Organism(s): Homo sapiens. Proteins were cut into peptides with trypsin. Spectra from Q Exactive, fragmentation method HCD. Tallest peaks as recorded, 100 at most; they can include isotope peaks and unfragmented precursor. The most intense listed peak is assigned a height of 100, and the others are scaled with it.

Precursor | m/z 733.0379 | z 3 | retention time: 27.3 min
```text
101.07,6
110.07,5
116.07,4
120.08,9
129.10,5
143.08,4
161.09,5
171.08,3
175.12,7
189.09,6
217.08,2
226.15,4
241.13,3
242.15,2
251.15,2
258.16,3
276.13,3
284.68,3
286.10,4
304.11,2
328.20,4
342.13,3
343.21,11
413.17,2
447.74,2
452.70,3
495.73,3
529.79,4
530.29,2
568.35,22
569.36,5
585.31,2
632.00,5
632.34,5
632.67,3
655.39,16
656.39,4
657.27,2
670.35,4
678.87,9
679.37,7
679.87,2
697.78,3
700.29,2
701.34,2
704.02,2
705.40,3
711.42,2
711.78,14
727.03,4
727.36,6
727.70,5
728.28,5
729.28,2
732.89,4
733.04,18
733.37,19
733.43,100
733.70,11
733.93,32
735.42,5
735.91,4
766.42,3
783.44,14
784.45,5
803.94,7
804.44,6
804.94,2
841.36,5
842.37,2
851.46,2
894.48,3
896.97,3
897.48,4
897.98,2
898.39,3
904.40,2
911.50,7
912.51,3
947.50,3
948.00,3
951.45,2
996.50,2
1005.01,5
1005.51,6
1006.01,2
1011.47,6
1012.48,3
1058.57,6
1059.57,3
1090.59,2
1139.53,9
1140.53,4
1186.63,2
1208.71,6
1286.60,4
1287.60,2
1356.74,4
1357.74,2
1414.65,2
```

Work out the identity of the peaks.
imm(Q) 101.07; imm(H) 110.07; imm(F) 120.08; a2 161.09; b2-18 171.08; y1 175.12; b2 189.09; int. TD 217.08; int. PK 226.15; int. LQ 242.15; int. HL 251.15; int. QF 276.13; y5^2 284.68; b3-18 286.10; b3 304.11; y6^2 328.20; y3 343.21; y8-17^2 447.74; y9^2 529.79; y9^2 M+1 530.29; y5 568.35; y5 M+1 569.36; y10-17^2 585.31; y17^3 632.00; y17^3 M+1 632.34; y17^3 M+2 632.67; y6 655.39; y6 M+1 656.39; y12^2 678.87; y12^2 M+1 679.37; y12^2 M+2 679.87; a7 700.29; y19^3 704.02; parent-18^3 727.03; parent-17^3 727.36; parent-17^3 M+1 727.70; b7 728.28; b7 M+1 729.28; parent^3 733.04; parent^3 M+1 733.37; parent^3 M+2 733.70; y13^2 735.42; y13^2 M+1 735.91; y7-17 766.42; y7 783.44; y7 M+1 784.45; y14^2 803.94; y14^2 M+1 804.44; y14^2 M+2 804.94; b8 841.36; b8 M+1 842.37; y8-17 894.48; y16^2 896.97; y16^2 M+1 897.48; y16^2 M+2 897.98; b9 898.39; y8 911.50; y8 M+1 912.51; y17^2 947.50; y17^2 M+1 948.00; y18-17^2 996.50; y18^2 1005.01; y18^2 M+1 1005.51; y18^2 M+2 1006.01; b10 1011.47; b10 M+1 1012.48; y9 1058.57; y9 M+1 1059.57; b11 1139.53; b11 M+1 1140.53; y10 1186.63; b12 1286.60; b12 M+1 1287.60; y12 1356.74; y12 M+1 1357.74; b13 1414.65

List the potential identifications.
STDTGEHLGLQFQQSPKPAR - near certain, 99%